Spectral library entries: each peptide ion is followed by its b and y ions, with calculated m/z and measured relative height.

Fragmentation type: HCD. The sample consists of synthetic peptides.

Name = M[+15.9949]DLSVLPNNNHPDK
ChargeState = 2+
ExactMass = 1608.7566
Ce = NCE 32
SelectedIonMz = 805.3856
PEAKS
ion 147.113: 3 (y1)
ion 262.140: 2 (y2)
ion 263.070: 45 (b2)
ion 359.193: 17 (y3)
ion 376.154: 63 (b3)
ion 463.186: 12 (b4)
ion 468.220: 5 (y8++)
ion 496.251: 7 (y4)
ion 524.762: 3 (y9++)
ion 562.254: 6 (b5)
ion 610.294: 4 (y5)
ion 675.338: 3 (b6)
ion 724.337: 4 (y6)
ion 838.380: 6 (y7)
ion 935.433: 100 (y8)
ion 1048.517: 35 (y9)
ion 1147.585: 14 (y10)
ion 1234.617: 22 (y11)
ion 1347.702: 3 (y12)
//

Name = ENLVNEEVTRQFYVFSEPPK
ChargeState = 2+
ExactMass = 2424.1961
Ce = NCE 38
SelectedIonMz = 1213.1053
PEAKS
ion 147.113: 10 (y1)
ion 244.093: 22 (b2)
ion 244.166: 73 (y2)
ion 341.218: 100 (y3)
ion 357.177: 16 (b3)
ion 557.293: 1 (y5)
ion 592.799: 1 (b10++)
ion 656.828: 1 (b11++)
ion 704.361: 3 (y6)
//

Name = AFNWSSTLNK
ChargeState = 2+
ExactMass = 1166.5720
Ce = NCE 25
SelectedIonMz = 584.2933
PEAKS
ion 147.113: 6 (y1)
ion 219.113: 45 (b2)
ion 261.156: 13 (y2)
ion 333.156: 39 (b3)
ion 374.240: 5 (y3)
ion 418.219: 3 (y7++)
ion 475.241: 26 (y8++)
ion 519.235: 8 (b4)
ion 548.775: 11 (y9++)
ion 562.320: 26 (y5)
ion 606.267: 4 (b5)
ion 649.352: 92 (y6)
ion 835.431: 65 (y7)
ion 949.474: 100 (y8)
ion 1021.474: 1 (b9)
ion 1096.542: 2 (y9)
//

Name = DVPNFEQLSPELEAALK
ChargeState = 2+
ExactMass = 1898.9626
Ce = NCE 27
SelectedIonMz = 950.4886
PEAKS
ion 147.113: 5 (y1)
ion 260.197: 5 (y2)
ion 331.234: 4 (y3)
ion 402.271: 6 (y4)
ion 531.314: 6 (y5)
ion 573.267: 4 (b5)
ion 644.398: 5 (y6)
ion 843.441: 94 (y15++)
ion 870.493: 100 (y8)
ion 943.452: 3 (b8)
ion 957.525: 37 (y9)
ion 1030.484: 6 (b9)
ion 1070.609: 18 (y10)
ion 1198.668: 10 (y11)
ion 1327.710: 17 (y12)
ion 1474.779: 9 (y13)
ion 1588.822: 6 (y14)
ion 1685.875: 4 (y15)
//

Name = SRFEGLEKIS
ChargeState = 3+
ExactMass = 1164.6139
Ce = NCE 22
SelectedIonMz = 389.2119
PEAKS
ion 106.050: 16 (y1)
ion 244.140: 15 (b2)
ion 260.629: 11 (b4++)
ion 289.140: 10 (b5++)
ion 295.181: 18 (y5++)
ion 345.682: 4 (b6++)
ion 347.229: 13 (y3)
ion 391.209: 14 (b3)
ion 476.271: 94 (y4)
ion 520.251: 19 (b4)
ion 530.793: 20 (b9++)
ion 577.273: 100 (b5)
ion 589.356: 10 (y5)
ion 646.377: 19 (y6)
ion 690.357: 9 (b6)
ion 819.400: 8 (b7)
//

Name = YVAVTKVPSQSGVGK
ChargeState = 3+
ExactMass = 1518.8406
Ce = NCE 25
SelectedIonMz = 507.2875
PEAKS
ion 204.134: 2 (y2)
ion 263.139: 20 (b2)
ion 334.176: 5 (b3)
ion 380.203: 4 (y8++)
ion 447.256: 1 (y5)
ion 493.785: 3 (y10++)
ion 544.309: 11 (y11++)
ion 593.843: 9 (y12++)
ion 629.362: 100 (y13++)
ion 662.347: 1 (y7)
ion 678.896: 7 (y14++)
ion 759.400: 28 (y8)
ion 858.468: 7 (y9)
ion 1087.611: 1 (y11)
//

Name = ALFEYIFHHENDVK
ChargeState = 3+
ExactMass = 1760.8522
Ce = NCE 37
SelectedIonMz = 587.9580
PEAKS
ion 147.113: 65 (y1)
ion 185.128: 59 (b2)
ion 246.181: 100 (y2)
ion 332.197: 6 (b3)
ion 361.208: 6 (y3)
ion 371.180: 3 (y6++)
ion 439.709: 15 (y7++)
ion 461.239: 2 (b4)
ion 475.251: 14 (y4)
ion 513.244: 16 (y8++)
ion 569.786: 9 (y9++)
ion 604.294: 17 (y5)
ion 644.311: 1 (b10++)
ion 651.317: 14 (y10++)
ion 715.839: 7 (y11++)
ion 741.353: 43 (y6)
ion 789.373: 7 (y12++)
ion 878.411: 24 (y7)
ion 1025.480: 25 (y8)
ion 1138.564: 7 (y9)
ion 1301.627: 4 (y10)
//

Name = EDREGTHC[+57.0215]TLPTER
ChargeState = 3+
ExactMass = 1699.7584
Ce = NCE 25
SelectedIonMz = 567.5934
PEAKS
ion 175.119: 12 (y1)
ion 251.635: 8 (y4++)
ion 413.178: 42 (b7++)
ion 438.716: 17 (y7++)
ion 493.193: 50 (b8++)
ion 502.262: 100 (y4)
ion 507.245: 12 (y8++)
ion 530.221: 4 (b4)
ion 543.717: 50 (b9++)
ion 600.259: 46 (b10++)
ion 615.346: 25 (y5)
ion 688.290: 12 (b6)
ion 716.394: 46 (y6)
ion 763.831: 8 (b13++)
ion 825.349: 17 (b7)
ion 876.424: 29 (y7)
//

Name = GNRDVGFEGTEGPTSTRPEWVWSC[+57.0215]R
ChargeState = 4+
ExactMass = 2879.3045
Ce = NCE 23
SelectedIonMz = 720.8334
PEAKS
ion 304.634: 1 (y4++)
ion 373.683: 1 (b7++)
ion 438.204: 8 (b8++)
ion 466.715: 4 (b9++)
ion 517.239: 10 (b10++)
ion 542.268: 7 (b5)
ion 554.600: 27 (y13+++)
ion 560.256: 2 (y8++)
ion 573.607: 5 (y14+++)
ion 581.760: 11 (b11++)
ion 599.290: 7 (b6)
ion 608.261: 10 (y4)
ion 610.271: 11 (b12++)
ion 616.621: 2 (y15+++)
ion 638.306: 4 (y9++)
ion 650.304: 3 (y16+++)
ion 663.308: 6 (b19+++)
ion 669.311: 3 (y17+++)
ion 688.830: 7 (y10++)
ion 707.329: 4 (y5)
ion 712.325: 22 (y18+++)
ion 732.346: 9 (y11++)
ion 746.358: 15 (b7)
ion 758.358: 2 (b21+++)
ion 782.870: 9 (y12++)
ion 831.396: 80 (y13++)
ion 859.907: 100 (y14++)
ion 875.401: 19 (b8)
ion 893.409: 2 (y6)
ion 924.428: 28 (y15++)
ion 932.422: 9 (b9)
ion 974.952: 6 (y16++)
ion 994.459: 5 (b19++)
ion 1003.463: 16 (y17++)
ion 1033.470: 9 (b10)
ion 1067.984: 3 (y18++)
ion 1119.504: 2 (y8)
ion 1162.512: 8 (b11)
ion 1219.534: 9 (b12)
//

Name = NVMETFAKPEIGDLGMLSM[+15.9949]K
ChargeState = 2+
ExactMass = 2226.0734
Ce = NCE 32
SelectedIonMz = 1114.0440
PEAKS
ion 147.113: 12 (y1)
ion 214.119: 43 (b2)
ion 294.148: 25 (y2)
ion 345.159: 35 (b3)
ion 381.180: 29 (y3)
ion 474.202: 41 (b4)
ion 575.249: 30 (b5)
ion 625.305: 17 (y5)
ion 682.326: 26 (y6)
ion 722.318: 26 (b6)
ion 793.355: 33 (b7)
ion 795.410: 22 (y7)
ion 967.459: 25 (y9)
ion 1007.488: 16 (y18++)
ion 1057.023: 13 (y19++)
ion 1306.638: 100 (y12)
ion 1434.733: 17 (y13)
ion 1505.770: 28 (y14)
//